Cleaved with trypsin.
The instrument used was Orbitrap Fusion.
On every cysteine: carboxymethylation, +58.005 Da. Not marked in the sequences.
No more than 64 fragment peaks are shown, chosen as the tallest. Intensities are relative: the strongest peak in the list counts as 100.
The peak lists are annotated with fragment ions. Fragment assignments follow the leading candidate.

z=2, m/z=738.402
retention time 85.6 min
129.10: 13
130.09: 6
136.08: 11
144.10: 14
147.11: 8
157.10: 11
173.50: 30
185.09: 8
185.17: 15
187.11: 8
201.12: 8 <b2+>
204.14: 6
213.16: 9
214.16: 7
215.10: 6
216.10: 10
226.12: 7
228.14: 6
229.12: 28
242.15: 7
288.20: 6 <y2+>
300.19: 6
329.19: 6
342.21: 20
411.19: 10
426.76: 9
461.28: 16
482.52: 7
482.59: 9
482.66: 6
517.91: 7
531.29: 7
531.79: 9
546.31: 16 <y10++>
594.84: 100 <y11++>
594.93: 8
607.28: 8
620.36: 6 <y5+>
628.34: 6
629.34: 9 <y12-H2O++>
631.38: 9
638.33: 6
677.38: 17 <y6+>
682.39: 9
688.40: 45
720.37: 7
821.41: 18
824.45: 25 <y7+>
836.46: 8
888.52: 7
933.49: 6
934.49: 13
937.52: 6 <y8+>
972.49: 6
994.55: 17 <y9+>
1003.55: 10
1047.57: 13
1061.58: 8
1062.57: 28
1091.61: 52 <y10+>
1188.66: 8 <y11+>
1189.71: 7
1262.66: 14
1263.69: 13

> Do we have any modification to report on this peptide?
No.

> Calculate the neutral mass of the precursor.
Computed: 1474.789 Da. Method: (m/z − 1.00728) × 2.

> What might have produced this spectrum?
LSSPPGLFGAFNIR - 0.99
Probably co-isolated: QLLAQQLGAESADSIGAVLNSK/3 at m/z 738.40, with y1+ = 147.11 | b2+ = 242.15 | y4+ = 461.28 | y6+ = 631.38 | b6+ = 682.39 | y7+ = 688.40 | y9+ = 888.52 | y10+ = 1003.55